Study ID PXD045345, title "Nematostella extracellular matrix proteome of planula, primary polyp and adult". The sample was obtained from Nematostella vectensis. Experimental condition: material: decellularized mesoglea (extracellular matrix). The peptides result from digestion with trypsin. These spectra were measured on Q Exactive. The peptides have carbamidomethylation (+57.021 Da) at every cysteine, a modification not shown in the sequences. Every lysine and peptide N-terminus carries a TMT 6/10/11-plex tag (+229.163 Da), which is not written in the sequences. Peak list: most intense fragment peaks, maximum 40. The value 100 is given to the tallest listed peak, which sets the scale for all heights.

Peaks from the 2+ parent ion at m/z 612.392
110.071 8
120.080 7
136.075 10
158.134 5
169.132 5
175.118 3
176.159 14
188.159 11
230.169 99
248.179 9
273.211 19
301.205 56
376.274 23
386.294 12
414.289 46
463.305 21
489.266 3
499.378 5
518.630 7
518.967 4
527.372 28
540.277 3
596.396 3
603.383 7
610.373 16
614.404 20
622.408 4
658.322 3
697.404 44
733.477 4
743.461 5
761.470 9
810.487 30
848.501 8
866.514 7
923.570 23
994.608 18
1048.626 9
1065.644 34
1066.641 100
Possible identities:
1. ALLSFSK (confident, 99%)
Mods: only the fixed ones | Theoretical neutral mass: 1222.7691 Da | Bonds covered: 6 of 6 | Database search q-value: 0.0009 | Order not shown by the fragments: none
Ions assigned:
120.08,immonium F
230.17,cleaved tag
273.21,a1
301.21,b1
376.27,y1
386.29,a2
414.29,b2
463.31,y2
499.38,a3
527.37,b3
596.40,b4-18
603.38,precursor-18^2
610.37,y3
614.40,b4
697.40,y4
733.48,a5
743.46,b5-18
761.47,b5
810.49,y5
848.50,b6
923.57,y6